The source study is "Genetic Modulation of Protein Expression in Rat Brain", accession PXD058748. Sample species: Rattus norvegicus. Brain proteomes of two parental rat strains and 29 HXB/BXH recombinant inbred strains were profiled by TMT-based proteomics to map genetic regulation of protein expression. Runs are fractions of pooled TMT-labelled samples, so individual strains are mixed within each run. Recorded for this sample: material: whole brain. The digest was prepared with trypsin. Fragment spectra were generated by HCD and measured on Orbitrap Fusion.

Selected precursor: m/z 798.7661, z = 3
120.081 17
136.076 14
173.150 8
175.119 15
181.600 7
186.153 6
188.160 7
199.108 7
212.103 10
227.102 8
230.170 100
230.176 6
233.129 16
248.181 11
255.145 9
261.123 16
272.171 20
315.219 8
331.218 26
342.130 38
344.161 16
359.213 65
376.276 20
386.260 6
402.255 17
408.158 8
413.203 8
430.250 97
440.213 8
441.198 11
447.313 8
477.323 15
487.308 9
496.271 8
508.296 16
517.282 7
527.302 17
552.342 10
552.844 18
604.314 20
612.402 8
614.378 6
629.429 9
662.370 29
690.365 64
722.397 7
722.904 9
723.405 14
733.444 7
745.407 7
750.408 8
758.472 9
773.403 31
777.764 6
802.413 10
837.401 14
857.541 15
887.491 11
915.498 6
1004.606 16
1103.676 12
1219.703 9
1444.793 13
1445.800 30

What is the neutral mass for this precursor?
Neutral mass: 2393.276 Da; formula: (m/z − 1.00728) × 3.

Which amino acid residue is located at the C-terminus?
R (arginine).

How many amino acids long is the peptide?
16 residues.

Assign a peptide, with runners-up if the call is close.
(+229.16)-EAPYM(+15.99)LPEDVFVEK(+229.16)PR
Assignment confidence: almost certain, 99%
Competing matches: none in contention

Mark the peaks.
230.170 whole tag
430.250 b2
359.213 b1
690.365 b4
342.130 internal PED
773.403 b5-CH4SO
662.370 a4
331.218 a1
272.171 y2
120.081 immonium F
527.302 b3
402.255 a2
1004.606 y6
261.123 internal PY
233.129 internal PY-CO
857.541 y5
175.119 y1
723.405 y10^2+ 13C
136.076 immonium Y
837.401 b5
1444.793 y10
1103.676 y7
441.198 internal PEDV
552.342 y7^2+
758.472 y4
629.429 y3
487.308 internal EK(+229.16)
722.904 y10^2+
255.145 y2-NH3
408.158 internal PYM(+15.99)
227.102 internal PE
612.402 y3-NH3
315.219 y3^2+
733.444 internal FVEK(+229.16)
199.108 internal PE-CO